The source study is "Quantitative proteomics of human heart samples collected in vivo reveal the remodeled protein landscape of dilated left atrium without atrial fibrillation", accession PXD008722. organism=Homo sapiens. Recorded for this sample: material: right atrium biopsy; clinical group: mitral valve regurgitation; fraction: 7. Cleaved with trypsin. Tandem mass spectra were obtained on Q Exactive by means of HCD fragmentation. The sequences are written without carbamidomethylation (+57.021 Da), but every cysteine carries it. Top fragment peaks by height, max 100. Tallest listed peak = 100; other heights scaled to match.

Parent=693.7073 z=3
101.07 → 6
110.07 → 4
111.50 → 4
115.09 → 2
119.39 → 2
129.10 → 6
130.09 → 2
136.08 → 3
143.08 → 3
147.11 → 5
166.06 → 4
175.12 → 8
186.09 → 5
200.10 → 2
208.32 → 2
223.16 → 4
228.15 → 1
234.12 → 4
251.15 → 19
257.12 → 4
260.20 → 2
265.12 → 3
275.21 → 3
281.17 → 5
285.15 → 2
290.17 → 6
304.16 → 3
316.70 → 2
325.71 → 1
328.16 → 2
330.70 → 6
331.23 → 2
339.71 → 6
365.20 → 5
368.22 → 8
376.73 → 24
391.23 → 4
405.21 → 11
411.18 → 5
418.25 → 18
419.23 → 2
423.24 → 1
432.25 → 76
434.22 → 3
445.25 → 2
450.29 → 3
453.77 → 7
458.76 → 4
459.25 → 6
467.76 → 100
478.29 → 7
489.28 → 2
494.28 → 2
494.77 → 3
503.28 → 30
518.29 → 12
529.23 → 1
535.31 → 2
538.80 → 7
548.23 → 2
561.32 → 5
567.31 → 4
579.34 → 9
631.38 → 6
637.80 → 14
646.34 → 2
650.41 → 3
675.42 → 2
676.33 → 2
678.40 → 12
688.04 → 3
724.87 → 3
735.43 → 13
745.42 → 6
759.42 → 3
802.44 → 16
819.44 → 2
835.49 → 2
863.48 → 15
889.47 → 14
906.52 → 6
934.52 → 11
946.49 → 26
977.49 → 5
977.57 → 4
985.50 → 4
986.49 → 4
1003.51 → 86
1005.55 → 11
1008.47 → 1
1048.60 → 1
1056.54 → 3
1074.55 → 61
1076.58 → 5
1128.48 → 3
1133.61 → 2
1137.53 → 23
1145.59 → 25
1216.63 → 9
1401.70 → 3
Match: RAHLTVGQAAAGGSGNLLTER - 99%
Error: +0.9 ppm
Intensity explained: 80%
Backbone bonds with an ion: 19 of 20
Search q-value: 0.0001
Protein: Plakophilin-2 (PKP2, Q99959)
Location: 316-336
Species: Homo sapiens
Residues the ladder does not order: R1-A2
Annotated peaks: immonium Q 101.07, immonium H 110.07, internal AA-CO 115.09, internal AA 143.08, y1 175.12, internal GQ 186.09, internal QA 200.10, internal HL-CO 223.16, b2 228.15, internal HL 251.15, internal GQA 257.12, b5-H2O²⁺ 281.17, internal VGQ 285.15, b5²⁺ 290.17, y2 304.16, internal GQAA 328.16, b6-H2O²⁺ 330.70, b6²⁺ 339.71, b3 365.20, b7²⁺ 368.22, y3 405.21, b8-H2O²⁺ 423.24, b8²⁺ 432.25, a4 450.29, b9-H2O²⁺ 458.76, b9-NH3²⁺ 459.25, b9²⁺ 467.76, b4 478.29, b10-H2O²⁺ 494.28, b10-NH3²⁺ 494.77, b10²⁺ 503.28, y4 518.29, b11²⁺ 538.80, b5-H2O 561.32, b12²⁺ 567.31, b5 579.34, y5 631.38, a6 650.41, b6 678.40, parent-NH3³⁺ 688.04, b16²⁺ 724.87, b7 735.43, y6 745.42, y7 802.44, a8 835.49, b8 863.48, y8 889.47, a9 906.52, b9 934.52, y9 946.49, y10-H2O 985.50, y10-NH3 986.49, y10 1003.51, b10 1005.55, y11-H2O 1056.54, y11 1074.55, b12 1133.61, y12 1145.59, y13 1216.63, y15 1401.70